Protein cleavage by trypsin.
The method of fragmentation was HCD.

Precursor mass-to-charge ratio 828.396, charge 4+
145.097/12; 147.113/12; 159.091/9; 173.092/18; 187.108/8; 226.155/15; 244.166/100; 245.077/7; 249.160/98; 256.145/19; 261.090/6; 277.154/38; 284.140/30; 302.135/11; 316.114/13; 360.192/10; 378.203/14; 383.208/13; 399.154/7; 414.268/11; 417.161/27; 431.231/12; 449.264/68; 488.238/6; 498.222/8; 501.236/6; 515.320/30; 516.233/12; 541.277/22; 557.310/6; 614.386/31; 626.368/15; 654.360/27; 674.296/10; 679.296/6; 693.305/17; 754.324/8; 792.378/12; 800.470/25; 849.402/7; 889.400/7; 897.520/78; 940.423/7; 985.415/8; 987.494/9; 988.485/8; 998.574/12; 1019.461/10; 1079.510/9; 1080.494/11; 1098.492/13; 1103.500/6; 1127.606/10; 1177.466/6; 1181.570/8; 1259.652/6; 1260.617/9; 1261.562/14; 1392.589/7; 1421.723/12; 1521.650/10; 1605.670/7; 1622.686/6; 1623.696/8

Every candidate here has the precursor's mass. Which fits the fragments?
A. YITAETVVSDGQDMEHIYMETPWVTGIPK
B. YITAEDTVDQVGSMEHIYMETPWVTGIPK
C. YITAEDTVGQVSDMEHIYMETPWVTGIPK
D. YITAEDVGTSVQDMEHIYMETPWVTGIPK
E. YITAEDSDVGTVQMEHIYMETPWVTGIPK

Option D, YITAEDVGTSVQDMEHIYMETPWVTGIPK.

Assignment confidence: very high
Fragment annotation:
y1	147.113
y2	244.166
y4	414.268
y5	515.320
y6	614.386
y7	800.470
y8	897.520
y8^2+	449.264
y9	998.574
y10	1127.606
y12	1421.723
b2	277.154
b3	378.203
b6	693.305
b7	792.378
b8	849.402
y2-H2O	226.155
y18-NH3^2+	1079.510
b3-H2O	360.192
b4-H2O	431.231
b10-H2O	1019.461
b15-NH3	1622.686
a2	249.160
TA-CO internal	145.097
TA internal	173.092
SV internal	187.108
ED internal	245.077
PW-CO internal	256.145
ME internal	261.090
PW internal	284.140
TAE internal	302.135
AED internal	316.114
PWV internal	383.208
TAED internal	417.161
PWVTG internal	541.277
PWVTGI internal	654.360
imm W	159.091
b15-NH3 iso1	1623.696